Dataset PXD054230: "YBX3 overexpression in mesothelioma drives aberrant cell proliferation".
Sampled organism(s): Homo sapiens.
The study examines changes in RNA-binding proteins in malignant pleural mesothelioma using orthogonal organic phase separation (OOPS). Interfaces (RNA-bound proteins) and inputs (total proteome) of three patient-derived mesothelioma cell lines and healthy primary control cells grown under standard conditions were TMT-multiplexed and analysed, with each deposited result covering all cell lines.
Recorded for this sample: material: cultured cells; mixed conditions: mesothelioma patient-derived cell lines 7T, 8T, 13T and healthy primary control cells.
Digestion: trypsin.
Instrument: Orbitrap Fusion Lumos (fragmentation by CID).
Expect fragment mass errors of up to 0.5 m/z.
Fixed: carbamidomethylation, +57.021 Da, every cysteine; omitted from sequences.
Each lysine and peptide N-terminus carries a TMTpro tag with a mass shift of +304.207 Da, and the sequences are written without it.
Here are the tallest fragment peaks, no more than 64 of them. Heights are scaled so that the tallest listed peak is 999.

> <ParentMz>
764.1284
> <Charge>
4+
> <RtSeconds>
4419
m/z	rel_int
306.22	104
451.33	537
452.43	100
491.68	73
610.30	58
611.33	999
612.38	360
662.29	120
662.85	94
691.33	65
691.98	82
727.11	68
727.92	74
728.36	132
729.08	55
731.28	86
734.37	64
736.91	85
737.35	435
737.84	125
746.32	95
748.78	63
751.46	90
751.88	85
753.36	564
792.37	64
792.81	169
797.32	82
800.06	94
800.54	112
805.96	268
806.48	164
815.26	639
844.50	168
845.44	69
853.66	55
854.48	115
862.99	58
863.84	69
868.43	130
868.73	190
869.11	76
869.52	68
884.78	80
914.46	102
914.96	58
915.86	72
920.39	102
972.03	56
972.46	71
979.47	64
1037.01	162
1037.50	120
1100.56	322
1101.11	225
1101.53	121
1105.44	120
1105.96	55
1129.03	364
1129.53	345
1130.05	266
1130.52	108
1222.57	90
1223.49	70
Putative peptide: AGDELTKMEDEDEQGWCK
Confidence: confident
Close rivals: none found
PTMs: only the fixed ones
Formula: C111[13C]21H208N26[15N]6O45S2
Error: -3.1 ppm
Intensity explained: 36%
Bond coverage: 10 of 17
Peak labels: 451.33 y1; 611.33 y2; 306.22 y2++; 797.32 y3; 854.48 y4; 491.68 y5++; 800.54 y10++; 662.29 b7++; 792.81 b9++; 914.46 b11++; 972.03 b12++; 1100.56 b14++; 1129.03 b15++; 1222.57 b16++; 452.43 y1 iso1; 612.38 y2 iso1